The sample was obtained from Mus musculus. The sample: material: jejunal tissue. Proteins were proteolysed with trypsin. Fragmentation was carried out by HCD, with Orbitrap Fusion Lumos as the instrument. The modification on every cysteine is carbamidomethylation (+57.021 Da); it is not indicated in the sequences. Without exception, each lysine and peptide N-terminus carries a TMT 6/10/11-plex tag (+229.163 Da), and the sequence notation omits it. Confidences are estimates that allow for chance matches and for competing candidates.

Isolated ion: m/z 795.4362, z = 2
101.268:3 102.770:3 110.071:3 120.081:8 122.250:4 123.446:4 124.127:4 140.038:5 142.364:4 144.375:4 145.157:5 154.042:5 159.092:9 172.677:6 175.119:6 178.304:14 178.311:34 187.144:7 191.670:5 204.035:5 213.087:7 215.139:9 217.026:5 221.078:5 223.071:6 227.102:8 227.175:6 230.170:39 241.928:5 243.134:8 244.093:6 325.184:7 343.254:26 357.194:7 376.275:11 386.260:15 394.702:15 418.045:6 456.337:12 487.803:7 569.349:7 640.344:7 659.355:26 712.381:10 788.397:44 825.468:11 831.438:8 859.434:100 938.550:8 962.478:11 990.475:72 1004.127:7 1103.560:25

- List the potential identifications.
  - GVGTDEAMLIEIL	99%

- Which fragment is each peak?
  859.434 = b7, 990.475 = b8, 788.397 = b6, 230.170 = tag ion, 659.355 = b5, 1103.560 = b9, 386.260 = b2, 962.478 = a8, 215.139 = int(IE-CO), 243.134 = int(IE), 831.438 = a7, 227.175 = y2-H2O

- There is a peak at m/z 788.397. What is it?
  m/z 788.397 represents b6, namely the first 6 residues (GVGTDE), charge 1+.

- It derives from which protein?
  Annexin A13 (Anxa13, Q99JG3), residues 102 to 114.

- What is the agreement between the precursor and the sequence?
  Error -0.4 ppm vs. calculated m/z 795.4365.

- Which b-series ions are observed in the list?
  b2, b5, b6, b7, b8 and b9.